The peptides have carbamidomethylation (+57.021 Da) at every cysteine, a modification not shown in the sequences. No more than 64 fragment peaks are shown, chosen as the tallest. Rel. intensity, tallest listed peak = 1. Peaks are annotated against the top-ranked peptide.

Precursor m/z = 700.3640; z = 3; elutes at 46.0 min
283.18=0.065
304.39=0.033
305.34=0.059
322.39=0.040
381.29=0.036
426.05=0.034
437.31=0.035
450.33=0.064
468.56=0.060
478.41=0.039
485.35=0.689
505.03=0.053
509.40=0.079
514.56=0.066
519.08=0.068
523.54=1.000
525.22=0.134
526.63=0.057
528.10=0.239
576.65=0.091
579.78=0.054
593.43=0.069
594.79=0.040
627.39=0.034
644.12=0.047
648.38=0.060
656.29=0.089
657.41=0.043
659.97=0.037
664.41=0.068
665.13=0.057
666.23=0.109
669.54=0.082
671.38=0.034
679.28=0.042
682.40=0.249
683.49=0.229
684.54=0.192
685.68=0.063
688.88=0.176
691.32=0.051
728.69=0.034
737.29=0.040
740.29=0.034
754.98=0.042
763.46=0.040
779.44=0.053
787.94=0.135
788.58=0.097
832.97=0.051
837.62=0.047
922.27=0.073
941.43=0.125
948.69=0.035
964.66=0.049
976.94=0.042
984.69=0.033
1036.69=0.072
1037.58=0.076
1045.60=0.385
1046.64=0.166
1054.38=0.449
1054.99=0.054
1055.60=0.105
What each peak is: 763.46 = y6; 1045.60 = y9 +PGQ; 523.54 = y9^2+; 579.78 = y10^2+ +I; 737.29 = y13^2+ +NSN; 787.94 = y14^2+ +T; 837.62 = y15^2+ +V; 525.22 = b6; 740.29 = b8 +TN; 941.43 = b10 +SN; 1054.38 = b11 +I; 528.10 = b11^2+; 576.65 = b12^2+ +P; 1046.64 = y9 13C
Best match: IGSPAVTNSNIPGQGLDW(+31.99)LK (85%) / something unlisted (15%)
Error: +0.3 ppm; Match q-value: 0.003

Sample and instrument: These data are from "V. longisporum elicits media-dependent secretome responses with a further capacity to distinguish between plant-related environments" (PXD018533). The origin of the sample is Verticillium longisporum. Sample details: strain: Vl43; material: culture supernatant (exoproteome); medium: simulated xylem medium; time: 4 days in test medium after 4 days pre-culture. The sample was digested using trypsin. Measured on LTQ Orbitrap Velos (CID). Fragment tolerance: 0.5 m/z.